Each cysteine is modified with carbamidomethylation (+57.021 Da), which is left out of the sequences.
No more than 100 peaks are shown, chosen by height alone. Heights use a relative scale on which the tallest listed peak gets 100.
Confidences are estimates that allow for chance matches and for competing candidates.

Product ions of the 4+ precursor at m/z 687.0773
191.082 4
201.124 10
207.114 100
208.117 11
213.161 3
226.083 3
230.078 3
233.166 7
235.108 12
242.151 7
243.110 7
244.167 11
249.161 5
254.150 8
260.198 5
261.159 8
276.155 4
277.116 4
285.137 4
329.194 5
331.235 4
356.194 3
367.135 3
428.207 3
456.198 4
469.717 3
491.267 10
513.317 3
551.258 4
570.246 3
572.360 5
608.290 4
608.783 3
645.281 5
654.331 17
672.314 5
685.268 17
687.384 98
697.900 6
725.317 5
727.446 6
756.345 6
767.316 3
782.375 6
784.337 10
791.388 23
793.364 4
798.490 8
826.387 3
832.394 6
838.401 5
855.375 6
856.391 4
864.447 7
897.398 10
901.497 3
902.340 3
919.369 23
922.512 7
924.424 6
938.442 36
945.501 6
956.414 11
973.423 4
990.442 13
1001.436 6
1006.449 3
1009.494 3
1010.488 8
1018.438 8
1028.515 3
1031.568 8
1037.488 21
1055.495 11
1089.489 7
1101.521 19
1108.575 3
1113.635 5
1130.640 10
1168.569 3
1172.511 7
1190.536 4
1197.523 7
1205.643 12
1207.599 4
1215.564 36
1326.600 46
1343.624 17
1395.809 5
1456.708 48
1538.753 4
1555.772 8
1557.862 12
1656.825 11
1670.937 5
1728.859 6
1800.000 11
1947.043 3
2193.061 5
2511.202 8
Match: SFGNFHNDVATVLQNYFHYCALK - 99%
Theoretical neutral mass: 2744.2806 Da
Error: -0.2 ppm
Explained intensity: 52%
Bond coverage: 16 of 22
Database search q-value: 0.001
Precursor neutral mass: 2744.280 Da
Residues the ladder does not order: S1-F2, G3-F5, N7-D8, Y16-F17, L22-K23
Labelled peaks:
- y2, 260.20
- y3, 331.24
- y4, 491.27
- y5, 654.33
- y6, 791.39
- y8, 1101.52
- y8(2+), 551.26
- y9, 1215.56
- y9(2+), 608.29
- y10, 1343.62
- y10(2+), 672.31
- y11, 1456.71
- y12, 1555.77
- y13, 1656.83
- y14(2+), 864.45
- y17(2+), 1028.52
- y18, 2193.06
- y21, 2511.20
- b2, 235.11
- b8, 919.37
- b9, 1018.44
- b10, 1089.49
- b11, 1190.54
- y10-17, 1326.60
- y12-17, 1538.75
- b8-17, 902.34
- b11-18, 1172.51
- b18-18(2+), 1037.49
- a2, 207.11
- a9, 990.44
- int(TV), 201.12
- int(VL), 213.16
- int(ND), 230.08
- int(LQ), 242.15
- int(QN), 243.11
- int(FH), 285.14
- int(LQN), 356.19
- int(HND), 367.14
- int(GNFH), 456.20
- a2 iso1, 208.12

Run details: Taxonomy: Enterobacter cloacae. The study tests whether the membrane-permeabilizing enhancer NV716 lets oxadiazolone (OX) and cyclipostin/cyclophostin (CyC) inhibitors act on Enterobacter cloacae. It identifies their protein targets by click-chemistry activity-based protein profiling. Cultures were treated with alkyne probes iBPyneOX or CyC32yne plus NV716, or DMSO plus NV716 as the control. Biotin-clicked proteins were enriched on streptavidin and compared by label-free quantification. Proteins were digested with trypsin. Spectrometer: Q Exactive Plus. Fragment peaks have been charge-reduced to 1+ wherever their charge could be determined.